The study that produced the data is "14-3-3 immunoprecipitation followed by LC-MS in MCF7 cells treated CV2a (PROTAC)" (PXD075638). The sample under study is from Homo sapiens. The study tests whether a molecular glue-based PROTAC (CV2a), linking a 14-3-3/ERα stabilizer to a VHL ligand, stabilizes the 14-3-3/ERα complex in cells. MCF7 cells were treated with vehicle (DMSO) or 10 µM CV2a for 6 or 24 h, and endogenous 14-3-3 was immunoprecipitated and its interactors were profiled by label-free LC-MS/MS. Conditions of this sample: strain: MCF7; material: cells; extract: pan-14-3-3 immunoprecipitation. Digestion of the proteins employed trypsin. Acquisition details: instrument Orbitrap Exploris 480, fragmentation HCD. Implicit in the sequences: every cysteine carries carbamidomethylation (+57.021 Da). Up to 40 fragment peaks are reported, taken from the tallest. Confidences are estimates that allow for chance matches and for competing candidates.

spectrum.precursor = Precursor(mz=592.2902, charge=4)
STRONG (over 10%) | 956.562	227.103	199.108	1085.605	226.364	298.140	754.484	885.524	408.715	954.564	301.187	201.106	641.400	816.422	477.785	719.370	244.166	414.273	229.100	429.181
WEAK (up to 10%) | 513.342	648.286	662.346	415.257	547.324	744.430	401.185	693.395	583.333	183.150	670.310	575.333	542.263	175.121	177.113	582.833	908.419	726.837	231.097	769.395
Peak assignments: y1 +R = 175.121 | y5 = 547.324 | y6 +N[+0.9840] = 662.346 | y7 +G = 719.370 | y8 +P = 816.422 | y8^2+ = 408.715 | b7 = 908.419 | b11^2+ = 648.286
Candidate: SHVHFWNWSGGVGVPGN[+0.9840]GTLTR (90%)
Elemental formula: C107H152N32O30
Monoisotopic mass: 2365.1352 Da
Error: -1.5 ppm
Matched intensity: 13%
Backbone bonds with an ion: 7 of 21
Protein's organism: Homo sapiens